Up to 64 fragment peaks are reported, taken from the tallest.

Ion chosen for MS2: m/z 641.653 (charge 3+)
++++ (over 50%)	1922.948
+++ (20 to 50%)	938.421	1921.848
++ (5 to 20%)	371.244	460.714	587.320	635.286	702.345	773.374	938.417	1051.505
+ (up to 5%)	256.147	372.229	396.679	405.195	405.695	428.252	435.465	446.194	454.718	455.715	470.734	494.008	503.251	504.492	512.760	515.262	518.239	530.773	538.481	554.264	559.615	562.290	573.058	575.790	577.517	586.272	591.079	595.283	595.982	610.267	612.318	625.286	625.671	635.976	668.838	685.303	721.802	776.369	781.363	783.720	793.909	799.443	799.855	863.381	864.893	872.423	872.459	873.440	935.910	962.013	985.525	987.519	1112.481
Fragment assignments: 371.244 y3; 587.320 y5; 702.345 y6; 773.374 y7; 872.459 y8; 985.525 y9; 586.272 b4; 938.421 b7; 1051.505 b8; 575.790 b9^2; 685.303 y6-NH3; 396.679 b6-H2O^2; 460.714 b7-H2O^2; 635.976 precursor-NH3^3; 1922.948 precursor; 428.252 internal SQIV
Candidate: WRNEHSQIVADTDVPR (high)
Elemental formula: C82H127N27O27 | Monoisotopic mass: 1921.9395 Da | Backbone bonds with an ion: 7 of 15 | Protein's organism: Caulobacter vibrioides | Residues whose order the peaks leave open: W1-E4, H5-Q7, T12-D13, V14-R16

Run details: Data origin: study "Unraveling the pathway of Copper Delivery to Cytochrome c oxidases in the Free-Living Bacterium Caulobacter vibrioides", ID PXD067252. The origin of the sample is Caulobacter vibrioides NA1000. The sample: strain: NA1000; material: whole cells. The digesting enzyme was trypsin. Instrument for these spectra: timsTOF Pro.